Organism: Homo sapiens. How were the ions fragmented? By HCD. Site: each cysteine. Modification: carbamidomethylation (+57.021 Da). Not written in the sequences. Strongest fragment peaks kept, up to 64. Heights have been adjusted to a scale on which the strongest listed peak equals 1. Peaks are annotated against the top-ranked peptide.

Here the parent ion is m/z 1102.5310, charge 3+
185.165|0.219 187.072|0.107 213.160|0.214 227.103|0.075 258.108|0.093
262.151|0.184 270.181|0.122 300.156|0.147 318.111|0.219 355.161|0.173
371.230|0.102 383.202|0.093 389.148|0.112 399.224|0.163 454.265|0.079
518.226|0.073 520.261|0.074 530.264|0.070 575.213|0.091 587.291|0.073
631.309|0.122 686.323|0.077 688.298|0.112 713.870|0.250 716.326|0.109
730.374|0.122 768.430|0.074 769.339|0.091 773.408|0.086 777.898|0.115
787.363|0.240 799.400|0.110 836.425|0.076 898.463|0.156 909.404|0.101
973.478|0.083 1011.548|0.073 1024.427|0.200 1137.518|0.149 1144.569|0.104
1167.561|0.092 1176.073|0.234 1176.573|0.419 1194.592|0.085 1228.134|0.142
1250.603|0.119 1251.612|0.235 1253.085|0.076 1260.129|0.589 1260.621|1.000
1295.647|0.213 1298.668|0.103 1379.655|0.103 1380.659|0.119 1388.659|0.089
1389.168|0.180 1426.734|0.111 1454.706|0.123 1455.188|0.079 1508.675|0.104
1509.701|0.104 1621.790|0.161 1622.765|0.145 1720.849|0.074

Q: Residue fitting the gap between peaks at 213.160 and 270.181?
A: They sit 57.021 apart, and that matches glycine (G) (residue mass 57.021).

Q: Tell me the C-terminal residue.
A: That is asparagine (N).

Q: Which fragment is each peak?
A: y3 +HLN 383.202, y4 +H 520.261, y7 +M[Oxidation]NQ 909.404, y8 +D 1024.427, y9 +I 1137.518, y10 +L 1250.603, y11 +E 1379.655, y12 +E 1508.675, y13 +L 1621.790, y14 +V 1720.849, y19++ 1176.073, y21++ +PA 1260.129, y22++ +A 1295.647, y24++ +GE 1388.659, b2 +VL 213.160, b3 +G 270.181, b4 +E 399.224, b5 +M 530.264, b6 +G 587.291, b7 +E 716.326, b8 +A 787.363, y19-NH3++ 1167.561, y21-NH3++ 1251.612, y26-H2O++ 1509.701, a2 185.165, a4 371.230, internal-GE 187.072, internal-PE 227.103, internal-EQ 258.108, internal-LGE 300.156, internal-GEM 318.111, internal-PEQ 355.161, internal-MGEA 389.148, internal-PEQY 518.226, internal-PEQYL 631.309, internal-PEQYLV 730.374, y19++ isotope 1176.573, y21++ isotope 1260.621, y11 isotope 1380.659, y24++ isotope 1389.168

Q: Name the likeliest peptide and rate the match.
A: VLGEMGEAPAPEQYLVLEELIDM[Oxidation]NQHHLN, probability 99%